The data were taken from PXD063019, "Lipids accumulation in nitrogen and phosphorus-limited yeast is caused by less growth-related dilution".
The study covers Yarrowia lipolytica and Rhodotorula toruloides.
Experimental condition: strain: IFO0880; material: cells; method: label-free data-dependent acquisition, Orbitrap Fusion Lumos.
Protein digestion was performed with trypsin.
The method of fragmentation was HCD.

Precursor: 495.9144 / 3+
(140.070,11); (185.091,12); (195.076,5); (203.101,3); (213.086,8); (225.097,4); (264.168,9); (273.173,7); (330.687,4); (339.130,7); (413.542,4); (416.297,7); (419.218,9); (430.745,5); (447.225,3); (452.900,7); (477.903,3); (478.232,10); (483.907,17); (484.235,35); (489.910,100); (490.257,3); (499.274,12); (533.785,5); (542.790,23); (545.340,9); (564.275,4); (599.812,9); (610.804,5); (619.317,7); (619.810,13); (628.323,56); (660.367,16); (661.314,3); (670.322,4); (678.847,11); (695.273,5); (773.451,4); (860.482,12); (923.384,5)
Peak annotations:
y3 +LRK: 416.297
y4 +E: 545.340
y4 2+: 273.173
y5 +D: 660.367
y5 2+: 330.687
y6 +L: 773.451
y7 +S: 860.482
y7 2+: 430.745
y8 2+ +H: 499.274
y9 2+ +S: 542.790
y10 2+ +N: 599.812
y11 2+ +G: 628.323
y11 3+: 419.218
y12 2+ +T: 678.847
y12 3+: 452.900
y4-H2O 2+: 264.168
y9-H2O 2+: 533.785
y11-H2O 2+: 619.317
y11-NH3 2+: 619.810
b2-H2O: 213.086
b7-H2O: 695.273
b9-H2O: 923.384
b12-H2O 2+: 661.314
a2: 203.101
parent-H2O 3+: 489.910
int SH: 225.097
Ranked matches:
  ETGNSHSLDELRK: 99%
Molecular formula: C60H100N20O24
Calculated mass: 1484.7219 Da
Precursor error: -0.4 ppm
Intensity explained: 74%
Bonds covered: 10 of 12
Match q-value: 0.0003
Neutral mass: 1484.721 Da